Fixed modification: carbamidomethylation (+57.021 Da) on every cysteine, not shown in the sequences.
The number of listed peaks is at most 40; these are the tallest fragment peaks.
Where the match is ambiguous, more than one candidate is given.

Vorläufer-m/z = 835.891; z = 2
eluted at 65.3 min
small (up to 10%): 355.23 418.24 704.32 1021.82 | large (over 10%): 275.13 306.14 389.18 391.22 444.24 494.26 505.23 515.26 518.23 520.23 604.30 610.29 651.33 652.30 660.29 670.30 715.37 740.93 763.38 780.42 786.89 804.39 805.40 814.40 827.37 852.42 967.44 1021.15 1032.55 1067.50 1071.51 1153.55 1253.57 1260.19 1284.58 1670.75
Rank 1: M[Oxidation]LQESVDSLFDNTR (confidence 90%)
Molecular formula: C69H111N19O27S; Calculated monoisotopic mass: 1669.7618 Da; Share of listed intensity explained: 45%; Backbone bonds with an ion: 6 of 13; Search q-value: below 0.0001; Observed mass: 1669.767 Da
Peak identities:
b3	389.18
y4	505.23
b4	518.23
y5	652.30
b6	704.32
p-NH3^2	827.37
y7	852.42
y8	967.44
y10	1153.55
p	1670.75

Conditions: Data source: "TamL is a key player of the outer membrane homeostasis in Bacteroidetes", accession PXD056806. The sample under study is from Flavobacterium johnsoniae. The sample: medium: CYE medium. The sample was digested using trypsin. The measurements were made on timsTOF Pro.